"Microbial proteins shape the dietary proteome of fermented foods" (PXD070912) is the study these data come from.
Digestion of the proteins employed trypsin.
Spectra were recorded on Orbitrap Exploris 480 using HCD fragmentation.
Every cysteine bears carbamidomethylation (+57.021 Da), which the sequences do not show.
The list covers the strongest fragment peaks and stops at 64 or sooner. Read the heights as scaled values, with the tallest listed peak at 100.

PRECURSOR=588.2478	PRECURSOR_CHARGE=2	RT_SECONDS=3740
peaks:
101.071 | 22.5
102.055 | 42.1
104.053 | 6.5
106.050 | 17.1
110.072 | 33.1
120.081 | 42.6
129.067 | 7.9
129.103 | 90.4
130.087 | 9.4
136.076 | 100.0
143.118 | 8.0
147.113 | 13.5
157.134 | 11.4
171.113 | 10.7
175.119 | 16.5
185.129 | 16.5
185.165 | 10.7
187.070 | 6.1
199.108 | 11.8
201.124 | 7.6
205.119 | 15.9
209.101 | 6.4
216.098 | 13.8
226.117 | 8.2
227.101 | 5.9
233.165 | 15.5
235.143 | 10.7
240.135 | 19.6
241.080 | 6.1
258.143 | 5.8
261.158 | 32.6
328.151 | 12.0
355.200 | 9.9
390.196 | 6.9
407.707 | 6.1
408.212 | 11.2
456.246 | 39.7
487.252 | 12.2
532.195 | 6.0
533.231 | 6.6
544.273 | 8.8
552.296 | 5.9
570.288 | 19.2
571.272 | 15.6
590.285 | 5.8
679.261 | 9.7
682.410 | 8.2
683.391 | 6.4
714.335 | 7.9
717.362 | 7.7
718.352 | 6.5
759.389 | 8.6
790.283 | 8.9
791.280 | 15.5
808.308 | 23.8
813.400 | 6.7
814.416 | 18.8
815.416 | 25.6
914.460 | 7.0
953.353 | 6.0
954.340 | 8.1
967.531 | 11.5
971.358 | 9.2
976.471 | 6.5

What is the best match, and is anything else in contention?
  SQSDNFEYVS: 0.99

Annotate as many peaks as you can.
[(101.07, "imm(Q)"), (102.06, "imm(E)"), (106.05, "y1"), (120.08, "imm(F)"), (136.08, "imm(Y)"), (205.12, "y2"), (216.10, "b2"), (532.20, "b5"), (679.26, "b6"), (791.28, "b7-NH3"), (808.31, "b7"), (953.35, "b8-H2O"), (954.34, "b8-NH3"), (971.36, "b8")]

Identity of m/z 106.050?
That's y1 at m/z 106.050, in other words the last residue (S), charge 1+.